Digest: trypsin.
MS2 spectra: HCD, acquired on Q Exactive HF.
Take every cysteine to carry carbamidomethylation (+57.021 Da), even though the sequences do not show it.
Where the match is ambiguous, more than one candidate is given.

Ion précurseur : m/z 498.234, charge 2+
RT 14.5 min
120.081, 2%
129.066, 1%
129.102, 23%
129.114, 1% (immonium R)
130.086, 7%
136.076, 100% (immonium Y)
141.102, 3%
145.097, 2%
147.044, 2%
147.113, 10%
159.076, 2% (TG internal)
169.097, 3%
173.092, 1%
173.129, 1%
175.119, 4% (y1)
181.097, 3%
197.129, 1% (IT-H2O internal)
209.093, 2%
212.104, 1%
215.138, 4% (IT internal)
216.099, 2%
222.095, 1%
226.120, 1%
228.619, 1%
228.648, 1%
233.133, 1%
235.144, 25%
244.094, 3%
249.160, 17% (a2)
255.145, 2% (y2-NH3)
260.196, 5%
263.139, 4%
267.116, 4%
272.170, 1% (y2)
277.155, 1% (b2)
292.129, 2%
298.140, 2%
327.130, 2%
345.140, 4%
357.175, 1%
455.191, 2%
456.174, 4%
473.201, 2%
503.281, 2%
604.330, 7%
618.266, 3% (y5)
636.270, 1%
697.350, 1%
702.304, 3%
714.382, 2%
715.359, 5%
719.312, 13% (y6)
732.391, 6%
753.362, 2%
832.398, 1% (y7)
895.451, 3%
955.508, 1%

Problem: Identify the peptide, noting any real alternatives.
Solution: YITGECPR (prob. 0.99)
Likely co-fragmented peptide: VYQTNEIK, charge 2, m/z 497.76; its peaks: y1 147.113, y2 260.196, b2 263.139, y4 503.281, y5 604.330, y6 732.391, y7 895.451